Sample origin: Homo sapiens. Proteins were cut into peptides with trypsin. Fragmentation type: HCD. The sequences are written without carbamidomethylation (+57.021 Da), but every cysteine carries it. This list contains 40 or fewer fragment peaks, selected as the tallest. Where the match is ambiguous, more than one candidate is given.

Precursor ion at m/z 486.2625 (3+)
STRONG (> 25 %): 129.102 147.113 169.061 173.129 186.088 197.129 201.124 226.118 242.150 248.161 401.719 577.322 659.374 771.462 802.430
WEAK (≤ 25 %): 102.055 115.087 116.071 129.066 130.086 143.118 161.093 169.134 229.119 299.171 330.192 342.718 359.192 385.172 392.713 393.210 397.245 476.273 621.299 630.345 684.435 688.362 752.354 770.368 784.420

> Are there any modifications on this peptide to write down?
No modification to report.

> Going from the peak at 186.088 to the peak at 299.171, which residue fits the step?
The distance between the peaks is 113.083, which fits the residue mass of leucine or isoleucine (L/I), 113.084.

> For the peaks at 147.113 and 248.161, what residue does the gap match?
Observed difference: 101.048. Matching residue: threonine (T). Residue mass: 101.048.

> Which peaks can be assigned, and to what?
- 147.113: y1
- 248.161: y2
- 476.273: y4
- 577.322: y5
- 802.430: y7
- 401.719: y7(2+)
- 186.088: b2
- 299.171: b3
- 129.102: y1-H2O
- 130.086: y1-NH3
- 116.071: y2-NH3(2+)
- 359.192: y3-H2O
- 784.420: y7-H2O
- 392.713: y7-H2O(2+)
- 393.210: y7-NH3(2+)
- 169.061: b2-NH3
- 173.129: TV-CO internal
- 201.124: TV internal
- 226.118: PQ internal
- 229.119: LD internal
- 242.150: QI internal
- 102.055: imm. E

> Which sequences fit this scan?
GQIQLDPQTVETK [confident]

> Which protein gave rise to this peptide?
Active breakpoint cluster region-related protein (ABR, Q12979), residues 594 to 606.

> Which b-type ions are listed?
b2 and b3.

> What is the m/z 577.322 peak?
Assignment for m/z 577.322: y5, i.e. the last 5 residues (TVETK), charge 1+.

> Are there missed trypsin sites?
None present.